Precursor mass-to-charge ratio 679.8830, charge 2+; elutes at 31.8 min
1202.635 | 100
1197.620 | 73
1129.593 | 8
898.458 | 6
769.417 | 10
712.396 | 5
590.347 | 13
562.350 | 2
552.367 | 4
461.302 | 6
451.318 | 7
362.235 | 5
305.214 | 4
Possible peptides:
1. [+304.2071]-GVEGC[+57.0215]TK[+304.2071] (confidence 99%)
PTMs: a TMTpro tag on the N-terminus, carbamidomethylation on C5 and a TMTpro tag on K7
Formula: C45[13C]14H101N11[15N]4O18S
Precursor error: -0.5 ppm
Matched intensity: 25%
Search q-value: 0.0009
Taxon: Homo sapiens
Order taken from the database: none
Fragment ions:
- 305.214: cleaved tag
- 362.235: b1
- 451.318: y1
- 461.302: b2
- 552.367: y2
- 562.350: a3
- 590.347: b3
- 712.396: y3
- 769.417: y4
- 898.458: y5

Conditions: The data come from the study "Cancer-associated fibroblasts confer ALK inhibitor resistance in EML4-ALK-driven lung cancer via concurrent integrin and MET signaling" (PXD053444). The sample was obtained from Homo sapiens. The sample: run type: fraction series; extract: whole proteome (no phospho-enrichment); tmt channels: vehicle (DMSO) or ALK inhibitor (AL1), monoculture or coculture with fibroblasts, 4 replicates each; fraction: 12. Peptides were generated by digestion with trypsin. Acquisition was done on Q Exactive.